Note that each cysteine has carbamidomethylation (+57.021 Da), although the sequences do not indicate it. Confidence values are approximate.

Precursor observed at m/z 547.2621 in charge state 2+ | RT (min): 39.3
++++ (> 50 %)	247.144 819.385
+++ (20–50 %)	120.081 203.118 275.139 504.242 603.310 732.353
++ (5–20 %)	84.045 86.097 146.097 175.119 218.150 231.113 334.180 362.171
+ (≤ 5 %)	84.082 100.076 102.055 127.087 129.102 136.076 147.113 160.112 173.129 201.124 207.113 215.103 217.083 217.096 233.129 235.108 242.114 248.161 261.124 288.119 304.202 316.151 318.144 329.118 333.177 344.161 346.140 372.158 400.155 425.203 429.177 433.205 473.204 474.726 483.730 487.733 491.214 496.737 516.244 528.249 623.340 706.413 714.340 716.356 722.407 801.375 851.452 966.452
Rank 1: (+26)-TFSEVAEER
Match confidence: medium
Measured neutral mass: 1092.510 Da
Fragment annotation: 84.045: Imm-E-H2O, 100.076: a1, 102.055: Imm-E, 120.081: Imm-F, 175.119: y1, 207.113: int. FS-CO, 217.083: int. SE, 217.096: int. FS-H2O, 235.108: int. FS, 247.144: a2, 275.139: b2, 316.151: int. SEV, 334.180: a3, 344.161: b3-H2O, 362.171: b3, 433.205: y3, 473.204: b4-H2O, 474.726: y8-H2O++, 483.730: y8++, 491.214: b4, 504.242: y4, 603.310: y5, 714.340: y6-H2O, 732.353: y6, 801.375: y7-H2O, 819.385: y7, 966.452: y8

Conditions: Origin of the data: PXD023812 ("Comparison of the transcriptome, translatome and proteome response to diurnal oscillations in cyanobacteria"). The sample material stems from Synechocystis sp. PCC 6803 substr. GT-I. Recorded for this sample: strain: PCC 6803 substrain GT-I; material: cells; medium: BG-11; setting: turbidostat photobioreactor, artificial day-night light regime, 7% CO2. Digestion protease: trypsin. Which instrument and fragmentation? Q Exactive HF and HCD.